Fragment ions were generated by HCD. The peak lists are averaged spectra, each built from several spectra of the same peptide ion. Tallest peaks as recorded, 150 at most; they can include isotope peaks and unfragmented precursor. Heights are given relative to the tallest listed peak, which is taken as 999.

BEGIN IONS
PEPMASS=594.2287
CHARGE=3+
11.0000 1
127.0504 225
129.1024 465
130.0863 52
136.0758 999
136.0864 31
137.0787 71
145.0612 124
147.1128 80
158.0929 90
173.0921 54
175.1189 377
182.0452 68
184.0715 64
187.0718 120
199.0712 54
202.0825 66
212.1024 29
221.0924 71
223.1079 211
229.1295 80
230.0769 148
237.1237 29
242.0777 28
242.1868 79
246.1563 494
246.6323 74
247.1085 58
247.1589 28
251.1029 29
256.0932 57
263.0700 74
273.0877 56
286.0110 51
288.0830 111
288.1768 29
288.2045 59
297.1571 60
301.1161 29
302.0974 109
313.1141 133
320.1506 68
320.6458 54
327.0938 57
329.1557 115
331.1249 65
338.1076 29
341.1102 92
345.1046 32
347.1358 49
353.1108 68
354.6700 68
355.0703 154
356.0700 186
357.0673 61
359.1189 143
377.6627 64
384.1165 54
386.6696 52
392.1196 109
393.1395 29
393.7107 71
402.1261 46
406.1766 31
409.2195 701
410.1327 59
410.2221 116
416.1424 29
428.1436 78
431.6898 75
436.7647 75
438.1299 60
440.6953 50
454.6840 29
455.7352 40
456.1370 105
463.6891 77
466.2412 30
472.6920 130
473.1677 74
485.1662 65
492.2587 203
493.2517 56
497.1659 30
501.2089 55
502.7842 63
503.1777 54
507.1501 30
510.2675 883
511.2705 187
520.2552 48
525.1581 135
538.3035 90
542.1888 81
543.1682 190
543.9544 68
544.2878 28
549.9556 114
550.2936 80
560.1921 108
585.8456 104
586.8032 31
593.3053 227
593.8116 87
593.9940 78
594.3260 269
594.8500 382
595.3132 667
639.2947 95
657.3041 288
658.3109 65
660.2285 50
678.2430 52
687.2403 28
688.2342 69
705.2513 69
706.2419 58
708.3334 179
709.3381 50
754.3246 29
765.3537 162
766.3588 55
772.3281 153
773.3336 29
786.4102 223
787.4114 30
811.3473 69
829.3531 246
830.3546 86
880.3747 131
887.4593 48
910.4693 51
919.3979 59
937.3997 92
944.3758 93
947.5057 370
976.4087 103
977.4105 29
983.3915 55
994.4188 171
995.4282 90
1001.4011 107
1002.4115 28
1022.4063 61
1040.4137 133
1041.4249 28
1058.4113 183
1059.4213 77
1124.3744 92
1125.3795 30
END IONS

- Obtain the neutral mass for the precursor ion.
  1779.664 Da, the result of (m/z minus 1.00728) times 3.

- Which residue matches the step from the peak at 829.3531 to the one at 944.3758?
  Delta = 115.0227; match: asparagine (N) with deamidation (residue mass 115.0269).

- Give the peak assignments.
  136.08 imm(Y); 137.08 imm(Y) isotope; 145.06 a2; 158.09 y1-NH3; 175.12 y1; 187.07 internal-GE; 202.08 a3; 221.09 internal-YG; 223.11 internal-SY-CO; 229.13 y2-NH3; 230.08 b3; 246.16 y2; 246.63 y4-H2O++; 247.16 y2 isotope; 251.10 internal-SY; 263.07 internal-DM[Oxidation]; 288.08 internal-N[Deamidated]GD; 297.16 y5-CH4SO++; 301.12 internal-GEN; 302.10 internal-N[Deamidated]GE; 320.15 y5-H2O++; 320.65 y5-NH3++; 329.16 y5++; 331.12 a4; 341.11 b4-H2O; 345.10 internal-GN[Deamidated]GD; 354.67 y6-CH4SO++; 359.12 b4; 377.66 y6-H2O++; 386.67 y6++; 393.14 internal-YGGN[Deamidated]; 406.18 y7-H2O++; 409.22 y3; 410.22 y3 isotope; 416.14 internal-N[Deamidated]GEN; 440.70 y8-CH4SO++; 456.14 b5-NH3; 463.69 y8-H2O++; 472.69 y8++; 473.17 b5; 492.26 y4-H2O; 501.21 y9++; 510.27 y4; 511.27 y4 isotope; 542.19 b6-H2O; 543.17 b6-NH3; 560.19 b6; 593.31 y5-CH4SO; 639.29 y5-H2O; 657.30 y5; 658.31 y5 isotope; 705.25 b7-H2O; 706.24 b7-NH3; 708.33 y6-CH4SO; 709.34 y6-CH4SO isotope; 754.32 y6-H2O; 765.35 y7-CH4SO; 766.36 y7-CH4SO isotope; 772.33 y6; 773.33 y6 isotope; 811.35 y7-H2O; 829.35 y7; 830.35 y7 isotope; 880.37 y8-CH4SO; 937.40 y9-CH4SO; 944.38 y8; 983.39 y9-H2O; 994.42 y10-CH4SO; 995.43 y10-CH4SO isotope; 1001.40 y9; 1002.41 y9 isotope; 1040.41 y10-H2O; 1041.42 y10-H2O isotope; 1058.41 y10; 1059.42 y10 isotope; 1124.37 b12; 1125.38 b12 isotope

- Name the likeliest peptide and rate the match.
  1. GN[Deamidated]GENSYGGN[Deamidated]GDM[Oxidation]TYAR (confidence 99%)

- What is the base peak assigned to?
  The peak at m/z 136.0758 is the ion imm(Y), which here means the immonium ion of tyrosine.

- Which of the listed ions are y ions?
  y1, y2, y3, y4, y5, y6, y7, y8, y9 and y10.

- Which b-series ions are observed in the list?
  b3, b4, b5, b6 and b12.